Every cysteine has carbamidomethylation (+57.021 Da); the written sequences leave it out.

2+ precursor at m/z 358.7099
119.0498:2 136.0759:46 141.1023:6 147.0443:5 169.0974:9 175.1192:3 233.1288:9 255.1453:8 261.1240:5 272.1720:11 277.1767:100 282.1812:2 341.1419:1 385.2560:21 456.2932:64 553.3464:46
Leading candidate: YPALPR
P(correct): 99%
Other contenders: n/a
Mods: none | Molecular formula: C34H53N9O8 | Monoisotopic mass: 715.4017 Da | Precursor error: +4.9 ppm | Matched intensity: 98% | From protein: Synaptotagmin-3 (SYT3, Q9BQG1) | Organism: Homo sapiens | Residues the ladder does not order: none
Labelled peaks: 175.1192 = y1, 272.1720 = y2, 385.2560 = y3, 456.2932 = y4, 553.3464 = y5, 277.1767 = y5++, 261.1240 = b2, 255.1453 = y2-NH3, 233.1288 = a2, 141.1023 = internal PA-CO, 169.0974 = internal PA, 282.1812 = internal PAL, 136.0759 = imm(Y)

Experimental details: In terms of species, the sample is from Homo sapiens. Digestion: trypsin. Fragmentation mode: HCD.